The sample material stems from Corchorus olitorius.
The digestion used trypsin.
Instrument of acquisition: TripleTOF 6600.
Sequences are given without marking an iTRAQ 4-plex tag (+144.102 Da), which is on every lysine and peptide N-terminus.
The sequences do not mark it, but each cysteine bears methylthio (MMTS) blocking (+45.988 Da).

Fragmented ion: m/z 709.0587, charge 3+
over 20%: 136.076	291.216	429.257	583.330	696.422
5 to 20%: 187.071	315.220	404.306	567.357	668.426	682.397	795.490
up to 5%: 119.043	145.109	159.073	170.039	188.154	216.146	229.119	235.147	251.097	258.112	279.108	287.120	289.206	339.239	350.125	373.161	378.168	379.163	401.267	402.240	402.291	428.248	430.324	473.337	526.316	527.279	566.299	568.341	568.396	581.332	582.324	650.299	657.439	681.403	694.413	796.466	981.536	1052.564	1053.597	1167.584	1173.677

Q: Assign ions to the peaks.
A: {"y1 +K": 291.216, "y2 +I": 404.306, "y3 +Y": 567.357, "y4 +D": 682.397, "y7 +GEI": 981.536, "y8 +A": 1052.564, "y9 +D": 1167.584, "b1 +A": 216.146, "b2 +V": 315.220, "b3 +N": 429.257, "b4 +P": 526.316, "b5 +G": 583.330, "b6 +L": 696.422, "b7 +V": 795.490, "b5-NH3": 566.299, "a1": 188.154, "a3": 401.267, "a6": 668.426, "internal-DA": 187.071, "internal-ID": 229.119, "internal-VYD": 378.168, "imm Y": 136.076, "cleaved tag": 145.109}

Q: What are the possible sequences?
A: AVNPGLVYDAGEIDYIK [99%]

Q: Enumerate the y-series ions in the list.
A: y1, y2, y3, y4, y7, y8 and y9.

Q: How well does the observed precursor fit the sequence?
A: The deviation from the calculated m/z of 709.0522 is +9.2 ppm.

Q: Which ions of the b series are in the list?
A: b1, b2, b3, b4, b5, b6 and b7.